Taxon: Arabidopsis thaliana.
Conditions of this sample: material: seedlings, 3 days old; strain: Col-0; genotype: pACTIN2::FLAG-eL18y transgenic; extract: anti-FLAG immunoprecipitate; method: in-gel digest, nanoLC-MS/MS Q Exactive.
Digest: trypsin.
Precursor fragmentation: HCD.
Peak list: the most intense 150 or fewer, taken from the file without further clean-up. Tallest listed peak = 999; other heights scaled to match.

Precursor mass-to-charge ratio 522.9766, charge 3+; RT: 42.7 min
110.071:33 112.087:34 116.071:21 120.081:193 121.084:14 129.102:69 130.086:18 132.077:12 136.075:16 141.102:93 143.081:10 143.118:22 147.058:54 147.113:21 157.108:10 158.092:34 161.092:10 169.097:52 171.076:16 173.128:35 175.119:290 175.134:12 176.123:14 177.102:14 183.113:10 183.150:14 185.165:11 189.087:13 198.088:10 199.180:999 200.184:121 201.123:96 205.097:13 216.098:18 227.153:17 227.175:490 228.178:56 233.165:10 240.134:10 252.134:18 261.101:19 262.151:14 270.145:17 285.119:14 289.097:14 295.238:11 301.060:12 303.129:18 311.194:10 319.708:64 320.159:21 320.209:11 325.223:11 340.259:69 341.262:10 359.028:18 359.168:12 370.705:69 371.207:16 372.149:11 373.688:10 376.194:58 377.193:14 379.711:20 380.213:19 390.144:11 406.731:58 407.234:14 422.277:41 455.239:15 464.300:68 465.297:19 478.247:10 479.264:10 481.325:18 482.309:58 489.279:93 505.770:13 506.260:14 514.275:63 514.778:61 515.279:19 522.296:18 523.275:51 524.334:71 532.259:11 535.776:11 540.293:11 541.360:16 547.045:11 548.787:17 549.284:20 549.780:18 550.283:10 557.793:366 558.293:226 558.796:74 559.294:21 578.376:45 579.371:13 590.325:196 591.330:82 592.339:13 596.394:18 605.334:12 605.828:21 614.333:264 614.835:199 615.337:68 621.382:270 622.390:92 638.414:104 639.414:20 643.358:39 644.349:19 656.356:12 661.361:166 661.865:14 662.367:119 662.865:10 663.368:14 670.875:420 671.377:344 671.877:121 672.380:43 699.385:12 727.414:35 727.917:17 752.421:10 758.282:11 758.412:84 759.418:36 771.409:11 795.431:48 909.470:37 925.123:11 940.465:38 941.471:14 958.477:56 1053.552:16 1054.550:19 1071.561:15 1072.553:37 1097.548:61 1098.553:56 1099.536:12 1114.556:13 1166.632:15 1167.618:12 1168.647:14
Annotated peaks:
mz,ion
112.087,imm(R-17)
157.108,y1-18
158.092,y1-17
161.092,internal ST-28
171.076,internal ST-18
173.128,internal IS-28
175.119,y1
176.123,y1 iso1
183.113,internal IS-18
189.087,internal ST
198.088,internal TN-18
199.180,a2
200.184,a2 iso1
201.123,internal IS
216.098,internal TN
227.175,b2
228.178,b2 iso1
261.101,internal NC(pam)-28
285.119,internal STN-18
289.097,internal NC(pam)
303.129,internal STN
311.194,y5-17^2
319.708,y5^2
320.209,y5^2 iso1
340.259,b3
341.262,b3 iso1
390.144,internal TNC(pam)
406.731,y6^2
407.234,y6^2 iso1
455.239,y7-17^2
464.300,internal PPLR
514.275,y8^2
514.778,y8^2 iso1
515.279,y8^2 iso2
541.360,y4
548.787,y9-18^2
549.284,y9-17^2
557.793,y9^2
558.293,y9^2 iso1
558.796,y9^2 iso2
559.294,y9^2 iso3
605.334,y10-18^2
614.333,y10^2
614.835,y10^2 iso1
615.337,y10^2 iso2
621.382,y5-17
622.390,y5-17 iso1
638.414,y5
639.414,y5 iso1
670.875,y11^2
671.377,y11^2 iso1
671.877,y11^2 iso2
672.380,y11^2 iso3
727.414,y12^2
727.917,y12^2 iso1
795.431,y6-17
909.470,y7-17
1097.548,y9-17
1098.553,y9-17 iso1
Potential peptides:
1. LILISTNC(pam)PPLRR (probable)
Modifications: propionamide on C8 | Monoisotopic mass: 1565.9076 Da | Mass error: +0.3 ppm | Explained intensity: 67% | Bond coverage: 9 of 12 | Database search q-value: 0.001 | Protein match: Large ribosomal subunit protein eL30y (RPL30B, Q8VZ19) | Protein positions: 45-57 | Protein's organism: Arabidopsis thaliana | Precursor neutral mass: 1565.908 Da